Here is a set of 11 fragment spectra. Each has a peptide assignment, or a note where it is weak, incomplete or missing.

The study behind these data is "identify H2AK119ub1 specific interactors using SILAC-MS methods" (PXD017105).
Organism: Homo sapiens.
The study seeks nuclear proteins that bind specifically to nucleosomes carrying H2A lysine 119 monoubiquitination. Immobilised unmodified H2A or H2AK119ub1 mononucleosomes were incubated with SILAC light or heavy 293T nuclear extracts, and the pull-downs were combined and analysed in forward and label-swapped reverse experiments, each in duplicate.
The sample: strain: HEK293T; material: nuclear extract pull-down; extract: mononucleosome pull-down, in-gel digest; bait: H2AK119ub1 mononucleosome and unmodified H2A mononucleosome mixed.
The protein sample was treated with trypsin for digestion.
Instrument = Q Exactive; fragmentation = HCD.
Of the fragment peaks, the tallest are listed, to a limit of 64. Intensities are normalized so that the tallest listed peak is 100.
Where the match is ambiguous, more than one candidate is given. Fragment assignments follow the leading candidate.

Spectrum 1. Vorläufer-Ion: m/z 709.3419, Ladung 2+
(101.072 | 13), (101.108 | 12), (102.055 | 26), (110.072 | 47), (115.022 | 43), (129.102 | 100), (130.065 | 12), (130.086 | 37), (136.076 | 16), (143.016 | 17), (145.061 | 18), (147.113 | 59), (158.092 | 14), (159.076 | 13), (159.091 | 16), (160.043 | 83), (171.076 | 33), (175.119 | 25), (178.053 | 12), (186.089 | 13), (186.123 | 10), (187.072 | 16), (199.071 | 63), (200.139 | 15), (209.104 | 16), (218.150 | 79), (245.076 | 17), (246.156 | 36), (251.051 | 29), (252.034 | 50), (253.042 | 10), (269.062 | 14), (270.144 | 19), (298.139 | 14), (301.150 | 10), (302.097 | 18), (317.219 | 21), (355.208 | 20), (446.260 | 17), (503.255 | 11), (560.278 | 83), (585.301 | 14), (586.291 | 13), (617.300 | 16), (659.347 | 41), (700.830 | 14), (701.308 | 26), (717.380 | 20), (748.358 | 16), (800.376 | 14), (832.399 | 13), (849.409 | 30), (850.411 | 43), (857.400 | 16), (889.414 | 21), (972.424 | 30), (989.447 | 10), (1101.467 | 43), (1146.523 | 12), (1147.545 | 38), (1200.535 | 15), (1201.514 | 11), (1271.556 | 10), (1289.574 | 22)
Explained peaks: -
First choice: none found

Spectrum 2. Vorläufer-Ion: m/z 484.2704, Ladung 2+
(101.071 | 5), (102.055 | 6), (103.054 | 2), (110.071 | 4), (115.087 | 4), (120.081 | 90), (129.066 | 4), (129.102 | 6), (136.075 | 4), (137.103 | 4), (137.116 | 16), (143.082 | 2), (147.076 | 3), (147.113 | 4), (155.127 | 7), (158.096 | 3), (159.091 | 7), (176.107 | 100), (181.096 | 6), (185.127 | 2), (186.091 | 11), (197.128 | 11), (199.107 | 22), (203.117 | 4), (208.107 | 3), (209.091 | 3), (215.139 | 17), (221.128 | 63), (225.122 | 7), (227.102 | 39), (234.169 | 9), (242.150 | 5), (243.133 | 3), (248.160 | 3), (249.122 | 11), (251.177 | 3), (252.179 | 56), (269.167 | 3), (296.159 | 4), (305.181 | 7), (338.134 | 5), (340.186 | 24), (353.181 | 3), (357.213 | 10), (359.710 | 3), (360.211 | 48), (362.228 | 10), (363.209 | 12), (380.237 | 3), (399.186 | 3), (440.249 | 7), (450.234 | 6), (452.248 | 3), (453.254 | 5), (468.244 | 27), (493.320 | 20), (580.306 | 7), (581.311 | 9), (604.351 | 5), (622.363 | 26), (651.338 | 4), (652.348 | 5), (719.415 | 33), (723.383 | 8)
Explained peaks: 101.071 -> immonium Q; 102.055 -> immonium E; 120.081 -> immonium F; 137.116 -> y(1)-H2O; 155.127 -> y(1); 181.096 -> int TP-H2O; 199.107 -> int TP; 209.091 -> int PE-H2O; 215.139 -> int EL-CO; 221.128 -> a(2); 225.122 -> int EL-H2O; 227.102 -> int PE; 234.169 -> y(2)-H2O; 242.150 -> int LQ; 243.133 -> int EL; 249.122 -> b(2); 252.179 -> y(2); 340.186 -> int PEL; 360.211 -> y(6)++; 362.228 -> y(3)-H2O; 363.209 -> y(3)-NH3; 380.237 -> y(3); 468.244 -> int PELQ; 493.320 -> y(4); 604.351 -> y(5)-H2O; 622.363 -> y(5); 719.415 -> y(6)
First choice: FTPELQPK(+8) (almost certain)

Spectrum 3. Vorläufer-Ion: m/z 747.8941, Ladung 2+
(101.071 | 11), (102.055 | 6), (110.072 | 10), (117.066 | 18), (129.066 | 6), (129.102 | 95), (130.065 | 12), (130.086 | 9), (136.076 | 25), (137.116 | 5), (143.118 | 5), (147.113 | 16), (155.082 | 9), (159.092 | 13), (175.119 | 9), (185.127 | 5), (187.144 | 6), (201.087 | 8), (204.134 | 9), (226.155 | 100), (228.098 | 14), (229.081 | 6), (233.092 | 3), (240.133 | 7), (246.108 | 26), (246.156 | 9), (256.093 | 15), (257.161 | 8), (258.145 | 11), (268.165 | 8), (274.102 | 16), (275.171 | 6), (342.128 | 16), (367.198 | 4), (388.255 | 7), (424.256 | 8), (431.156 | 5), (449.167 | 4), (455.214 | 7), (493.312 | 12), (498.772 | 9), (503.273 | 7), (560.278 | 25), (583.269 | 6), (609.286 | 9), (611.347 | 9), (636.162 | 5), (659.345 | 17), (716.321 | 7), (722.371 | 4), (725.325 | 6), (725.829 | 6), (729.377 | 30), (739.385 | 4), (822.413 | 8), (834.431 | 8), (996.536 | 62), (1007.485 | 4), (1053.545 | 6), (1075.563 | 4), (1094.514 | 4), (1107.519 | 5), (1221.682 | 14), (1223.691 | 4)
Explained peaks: 101.071 -> immonium Q; 102.055 -> immonium E; 129.102 -> y(1)-H2O; 130.086 -> y(1)-NH3; 147.113 -> y(1); 246.108 -> a(2); 256.093 -> b(2)-H2O; 257.161 -> y(2)-H2O; 258.145 -> y(2)-NH3; 268.165 -> int PGL; 274.102 -> b(2); 275.171 -> y(2); 342.128 -> int PED; 388.255 -> y(3); 455.214 -> int LPED; 493.312 -> int PKPGL; 498.772 -> y(9)++; 583.269 -> int PEDLQ; 609.286 -> int PGLPED; 611.347 -> y(11)++; 729.377 -> y(6); 739.385 -> precursor-NH3++; 996.536 -> y(9); 1221.682 -> y(11)
First choice: SE(cam)PKPGLPEDLQK (about even); alternatively (cam)-SEPKPGLPEDLQK (less likely)
Localization is not certain.

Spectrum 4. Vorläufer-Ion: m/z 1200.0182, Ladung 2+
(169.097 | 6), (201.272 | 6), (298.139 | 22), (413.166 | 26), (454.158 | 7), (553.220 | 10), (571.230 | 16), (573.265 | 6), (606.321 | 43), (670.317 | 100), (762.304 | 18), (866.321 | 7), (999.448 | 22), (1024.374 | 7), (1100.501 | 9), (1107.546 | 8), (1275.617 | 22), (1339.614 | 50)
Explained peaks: 169.097 -> int PA; 298.139 -> int PAE; 413.166 -> int PAED; 571.230 -> int PAEDGT; 573.265 -> y(5); 606.321 -> y(6)-CH4SO; 670.317 -> y(6); 999.448 -> y(10); 1100.501 -> y(11); 1275.617 -> y(14)-CH4SO; 1339.614 -> y(14)
First choice: SEDGTPAEDGTPAATGGSQPPSM(ox)GR(+10) (about even)

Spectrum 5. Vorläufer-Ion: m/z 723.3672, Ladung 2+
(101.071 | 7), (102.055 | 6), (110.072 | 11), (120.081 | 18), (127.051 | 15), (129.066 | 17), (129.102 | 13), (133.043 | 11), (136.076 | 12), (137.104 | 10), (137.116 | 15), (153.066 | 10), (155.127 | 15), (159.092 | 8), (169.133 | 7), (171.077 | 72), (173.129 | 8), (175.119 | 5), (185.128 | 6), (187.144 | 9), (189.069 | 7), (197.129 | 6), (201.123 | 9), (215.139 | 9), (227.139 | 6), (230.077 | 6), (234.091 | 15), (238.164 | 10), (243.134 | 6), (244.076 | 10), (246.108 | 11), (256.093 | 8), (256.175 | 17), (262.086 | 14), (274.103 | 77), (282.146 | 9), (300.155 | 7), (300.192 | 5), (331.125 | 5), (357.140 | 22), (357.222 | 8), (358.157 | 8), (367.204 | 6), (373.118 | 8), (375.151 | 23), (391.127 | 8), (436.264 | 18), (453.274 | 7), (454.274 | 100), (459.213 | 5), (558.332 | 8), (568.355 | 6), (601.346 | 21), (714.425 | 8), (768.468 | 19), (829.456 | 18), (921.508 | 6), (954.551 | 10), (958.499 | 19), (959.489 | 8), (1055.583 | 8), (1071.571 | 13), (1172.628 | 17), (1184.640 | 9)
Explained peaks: 102.055 -> immonium E; 133.043 -> a(1); 137.116 -> y(1)-H2O; 155.127 -> y(1); 159.092 -> immonium W; 234.091 -> a(2); 244.076 -> b(2)-H2O; 262.086 -> b(2); 373.118 -> b(3)-H2O; 391.127 -> b(3); 568.355 -> y(5); 768.468 -> y(7); 954.551 -> y(8); 1184.640 -> y(10)
First choice: C(cam)TETWSLNSLVK(+8) (more likely than not)

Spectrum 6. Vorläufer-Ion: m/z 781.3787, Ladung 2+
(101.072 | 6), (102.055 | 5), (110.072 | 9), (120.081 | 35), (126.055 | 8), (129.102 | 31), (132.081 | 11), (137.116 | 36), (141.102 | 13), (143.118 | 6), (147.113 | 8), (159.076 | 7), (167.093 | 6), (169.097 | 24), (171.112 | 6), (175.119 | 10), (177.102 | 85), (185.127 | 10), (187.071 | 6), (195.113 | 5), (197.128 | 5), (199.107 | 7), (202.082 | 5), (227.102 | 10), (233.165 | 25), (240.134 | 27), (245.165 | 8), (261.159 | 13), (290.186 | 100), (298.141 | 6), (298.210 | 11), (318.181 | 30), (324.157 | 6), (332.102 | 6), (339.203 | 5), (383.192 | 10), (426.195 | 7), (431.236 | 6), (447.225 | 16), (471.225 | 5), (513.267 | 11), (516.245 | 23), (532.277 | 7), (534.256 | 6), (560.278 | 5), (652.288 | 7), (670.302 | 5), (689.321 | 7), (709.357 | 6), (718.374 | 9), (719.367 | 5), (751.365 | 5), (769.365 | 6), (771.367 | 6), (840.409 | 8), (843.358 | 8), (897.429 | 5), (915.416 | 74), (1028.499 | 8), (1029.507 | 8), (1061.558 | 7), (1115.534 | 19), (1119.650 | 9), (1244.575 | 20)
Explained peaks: 101.072 -> immonium Q; 102.055 -> immonium E; 120.081 -> immonium F; 175.119 -> y(1); 177.102 -> a(1); 199.107 -> int PE-CO; 227.102 -> int PE; 290.186 -> a(2); 318.181 -> b(2); 431.236 -> y(3); 447.225 -> b(3); 516.245 -> b(4)-H2O; 534.256 -> b(4); 560.278 -> y(4); 689.321 -> y(5); 915.416 -> y(7); 1028.499 -> y(8); 1029.507 -> y(8) isotope; 1115.534 -> y(9); 1244.575 -> y(10)
First choice: (cam)-FLESLPEEEQQR (more likely than not)

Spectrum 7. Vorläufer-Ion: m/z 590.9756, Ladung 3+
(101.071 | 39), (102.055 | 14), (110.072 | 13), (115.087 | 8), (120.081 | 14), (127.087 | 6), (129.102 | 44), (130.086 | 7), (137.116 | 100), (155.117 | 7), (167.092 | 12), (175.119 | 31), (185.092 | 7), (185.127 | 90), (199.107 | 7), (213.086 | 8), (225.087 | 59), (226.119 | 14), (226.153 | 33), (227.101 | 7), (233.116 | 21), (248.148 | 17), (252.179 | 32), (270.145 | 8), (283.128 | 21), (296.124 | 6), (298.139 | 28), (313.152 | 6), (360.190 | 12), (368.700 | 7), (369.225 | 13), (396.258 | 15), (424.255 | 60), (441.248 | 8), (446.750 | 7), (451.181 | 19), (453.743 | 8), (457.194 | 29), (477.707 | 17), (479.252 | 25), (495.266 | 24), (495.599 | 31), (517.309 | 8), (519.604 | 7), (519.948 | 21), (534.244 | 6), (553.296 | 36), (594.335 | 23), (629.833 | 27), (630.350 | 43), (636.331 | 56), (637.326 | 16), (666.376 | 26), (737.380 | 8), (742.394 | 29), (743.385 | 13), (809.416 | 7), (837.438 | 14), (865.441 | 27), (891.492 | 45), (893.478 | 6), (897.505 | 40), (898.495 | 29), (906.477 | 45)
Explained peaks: 101.071 -> immonium Q; 137.116 -> y(1)-H2O; 252.179 -> y(2); 360.190 -> b(7)-H2O++; 396.258 -> a(4); 424.255 -> b(4); 453.743 -> y(9)++; 594.335 -> y(6); 636.331 -> b(6); 737.380 -> b(7); 809.416 -> y(8); 865.441 -> b(8); 906.477 -> y(9)
First choice: R(+10)GSLPDTQPSQGPSTPK(+8) (more likely than not)

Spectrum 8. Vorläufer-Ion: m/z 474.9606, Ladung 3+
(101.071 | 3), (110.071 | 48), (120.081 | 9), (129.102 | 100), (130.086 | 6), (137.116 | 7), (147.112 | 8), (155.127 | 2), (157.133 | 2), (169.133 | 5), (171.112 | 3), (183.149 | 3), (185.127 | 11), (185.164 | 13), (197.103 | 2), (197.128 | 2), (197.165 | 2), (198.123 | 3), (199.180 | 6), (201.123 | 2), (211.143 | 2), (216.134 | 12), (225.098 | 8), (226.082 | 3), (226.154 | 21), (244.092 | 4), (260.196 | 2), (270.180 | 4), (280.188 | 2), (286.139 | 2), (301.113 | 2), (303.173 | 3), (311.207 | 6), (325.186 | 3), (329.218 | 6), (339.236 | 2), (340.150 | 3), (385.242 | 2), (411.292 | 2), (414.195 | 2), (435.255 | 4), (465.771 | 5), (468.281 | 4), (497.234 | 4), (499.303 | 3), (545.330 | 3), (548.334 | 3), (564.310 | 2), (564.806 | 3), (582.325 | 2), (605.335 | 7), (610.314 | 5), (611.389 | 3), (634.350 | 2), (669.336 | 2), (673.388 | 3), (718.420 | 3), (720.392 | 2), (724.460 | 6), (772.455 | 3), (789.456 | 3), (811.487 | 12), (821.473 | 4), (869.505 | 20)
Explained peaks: 101.071 -> immonium Q; 129.102 -> y(1)-H2O; 130.086 -> y(1)-NH3; 147.112 -> y(1); 198.123 -> b(2)-H2O; 216.134 -> b(2); 260.196 -> y(2); 311.207 -> b(3)-H2O; 329.218 -> b(3); 435.255 -> y(7)++; 499.303 -> y(8)++; 545.330 -> y(4); 673.388 -> y(5); 772.455 -> y(6); 869.505 -> y(7)
First choice: SKLPKPVQD(cam)LIK (more likely than not)

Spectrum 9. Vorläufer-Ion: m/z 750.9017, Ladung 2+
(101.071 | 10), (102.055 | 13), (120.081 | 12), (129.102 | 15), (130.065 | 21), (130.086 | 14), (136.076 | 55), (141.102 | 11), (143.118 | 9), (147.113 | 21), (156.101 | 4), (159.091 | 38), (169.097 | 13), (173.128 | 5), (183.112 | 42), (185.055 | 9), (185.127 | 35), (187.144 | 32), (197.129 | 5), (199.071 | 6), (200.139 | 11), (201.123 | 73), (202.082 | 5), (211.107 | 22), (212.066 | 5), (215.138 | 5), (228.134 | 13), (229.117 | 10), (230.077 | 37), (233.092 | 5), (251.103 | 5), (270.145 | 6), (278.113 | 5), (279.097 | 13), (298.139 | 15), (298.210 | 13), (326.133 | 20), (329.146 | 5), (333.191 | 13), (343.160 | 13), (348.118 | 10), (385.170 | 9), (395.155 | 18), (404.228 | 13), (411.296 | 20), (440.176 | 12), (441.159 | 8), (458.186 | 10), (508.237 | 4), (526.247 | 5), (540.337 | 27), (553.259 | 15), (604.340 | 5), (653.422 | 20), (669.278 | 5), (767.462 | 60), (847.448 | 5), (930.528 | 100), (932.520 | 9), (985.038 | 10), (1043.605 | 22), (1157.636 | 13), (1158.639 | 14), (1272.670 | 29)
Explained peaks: 102.055 -> a(1); 136.076 -> immonium Y; 185.127 -> y(1); 200.139 -> int NL-CO; 201.123 -> a(2); 202.082 -> int DN-CO; 211.107 -> b(2)-H2O; 228.134 -> int NL; 229.117 -> b(2); 230.077 -> int DN; 278.113 -> int YN; 298.210 -> y(2); 326.133 -> b(3)-H2O; 329.146 -> int VDN; 343.160 -> int DNL; 411.296 -> y(3); 440.176 -> b(4)-H2O; 441.159 -> b(4)-NH3; 458.186 -> b(4); 540.337 -> y(4); 553.259 -> b(5)-H2O; 653.422 -> y(5); 767.462 -> y(6); 930.528 -> y(7); 1043.605 -> y(8); 1157.636 -> y(9); 1158.639 -> y(9) isotope; 1272.670 -> y(10)
First choice: EVDNLYNIEILR(+10) (almost certain)

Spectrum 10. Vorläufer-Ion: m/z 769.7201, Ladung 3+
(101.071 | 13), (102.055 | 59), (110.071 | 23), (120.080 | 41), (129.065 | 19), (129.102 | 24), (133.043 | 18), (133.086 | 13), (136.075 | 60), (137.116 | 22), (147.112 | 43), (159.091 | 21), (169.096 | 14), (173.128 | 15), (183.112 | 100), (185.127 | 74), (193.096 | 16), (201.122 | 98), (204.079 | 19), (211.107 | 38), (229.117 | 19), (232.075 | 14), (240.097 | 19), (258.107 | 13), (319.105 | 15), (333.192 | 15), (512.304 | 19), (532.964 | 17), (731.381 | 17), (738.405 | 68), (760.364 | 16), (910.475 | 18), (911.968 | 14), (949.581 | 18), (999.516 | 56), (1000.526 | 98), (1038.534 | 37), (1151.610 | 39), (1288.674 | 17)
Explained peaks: 101.071 -> immonium Q; 102.055 -> a(1); 110.071 -> immonium H; 120.080 -> immonium F; 169.096 -> int AP; 185.127 -> y(1); 201.122 -> a(2); 211.107 -> b(2)-H2O; 229.117 -> b(2); 240.097 -> int EQ-H2O; 258.107 -> int EQ; 512.304 -> y(4); 738.405 -> y(6); 910.475 -> y(8); 1038.534 -> y(9); 1151.610 -> y(10); 1288.674 -> y(11)
First choice: EVEQFDVATHLQTAPELVDR(+10) (highly likely)

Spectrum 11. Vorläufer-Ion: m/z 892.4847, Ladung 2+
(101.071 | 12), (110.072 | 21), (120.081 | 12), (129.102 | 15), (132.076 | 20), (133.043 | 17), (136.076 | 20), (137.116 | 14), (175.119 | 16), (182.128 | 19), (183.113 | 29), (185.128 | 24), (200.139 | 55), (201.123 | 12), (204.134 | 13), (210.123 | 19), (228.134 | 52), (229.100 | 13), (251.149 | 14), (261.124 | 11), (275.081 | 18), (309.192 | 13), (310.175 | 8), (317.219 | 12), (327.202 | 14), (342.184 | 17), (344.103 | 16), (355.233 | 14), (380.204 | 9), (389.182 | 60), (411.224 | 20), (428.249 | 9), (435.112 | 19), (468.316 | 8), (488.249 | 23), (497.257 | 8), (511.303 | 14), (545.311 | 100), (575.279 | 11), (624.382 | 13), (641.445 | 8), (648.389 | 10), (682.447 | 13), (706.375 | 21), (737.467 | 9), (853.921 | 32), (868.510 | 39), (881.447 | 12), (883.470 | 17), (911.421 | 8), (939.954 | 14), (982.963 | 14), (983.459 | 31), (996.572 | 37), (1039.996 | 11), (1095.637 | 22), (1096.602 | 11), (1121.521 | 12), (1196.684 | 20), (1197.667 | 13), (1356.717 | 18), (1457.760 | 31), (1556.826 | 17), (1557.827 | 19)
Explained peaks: 101.071 -> a(1); 133.043 -> immonium C(cam); 185.128 -> y(1); 200.139 -> a(2); 210.123 -> b(2)-H2O; 228.134 -> b(2); 309.192 -> b(3)-H2O; 310.175 -> b(3)-NH3; 327.202 -> b(3); 355.233 -> y(3); 411.224 -> b(4)-NH3; 428.249 -> b(4); 468.316 -> y(4); 682.447 -> y(6); 868.510 -> y(8); 883.470 -> precursor-H2O++; 996.572 -> y(9); 1095.637 -> y(10); 1196.684 -> y(11); 1356.717 -> y(12); 1457.760 -> y(13); 1556.826 -> y(14); 1557.827 -> y(14) isotope
First choice: QVVTC(cam)TVQGETLLAVR(+10) (almost certain)